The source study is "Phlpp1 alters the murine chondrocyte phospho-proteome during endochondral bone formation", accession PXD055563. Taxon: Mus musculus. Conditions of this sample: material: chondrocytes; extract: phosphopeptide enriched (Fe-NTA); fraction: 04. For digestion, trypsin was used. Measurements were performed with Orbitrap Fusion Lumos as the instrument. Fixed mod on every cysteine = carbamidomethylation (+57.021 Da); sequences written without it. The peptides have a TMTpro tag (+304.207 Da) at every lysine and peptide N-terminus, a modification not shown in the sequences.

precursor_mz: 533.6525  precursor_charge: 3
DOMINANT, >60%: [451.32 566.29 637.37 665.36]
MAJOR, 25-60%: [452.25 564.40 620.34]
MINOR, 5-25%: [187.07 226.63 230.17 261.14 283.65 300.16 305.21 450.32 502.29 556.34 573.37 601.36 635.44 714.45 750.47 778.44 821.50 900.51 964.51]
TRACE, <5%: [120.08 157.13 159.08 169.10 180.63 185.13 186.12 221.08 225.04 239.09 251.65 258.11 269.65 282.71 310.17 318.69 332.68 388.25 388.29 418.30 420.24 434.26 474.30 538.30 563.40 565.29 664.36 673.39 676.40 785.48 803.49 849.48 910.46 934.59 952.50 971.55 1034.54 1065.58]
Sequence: M(ox)NVLADALK, probability 99%
Formula: C58[13C]14H125N13[15N]4O20S
Calculated mass: 1597.9359 Da
Share of listed intensity explained: 76%
Organism: Mus musculus
Observed mass: 1597.936 Da
Order taken from the database: none
Matched peaks: 665.36 [b3], 451.32 [y1], 637.37 [a3], 566.29 [b2], 564.40 [y2], 452.25 [b1], 778.44 [b4], 635.44 [y3], 750.47 [y4], 821.50 [y5], 601.36 [b3-64], 305.21 [intact tag], 502.29 [b2-64], 300.16 [internal-LAD], 964.51 [b6], 900.51 [b6-64], 714.45 [b4-64], 187.07 [internal-AD], 258.11 [internal-ADA], 934.59 [y6], 185.13 [internal-LA], 157.13 [internal-LA-28], 538.30 [a2], 849.48 [b5], 159.08 [internal-AD-28], 803.49 [y5-18], 282.71 [y2(2+)], 971.55 [b7-64], 785.48 [b5-64]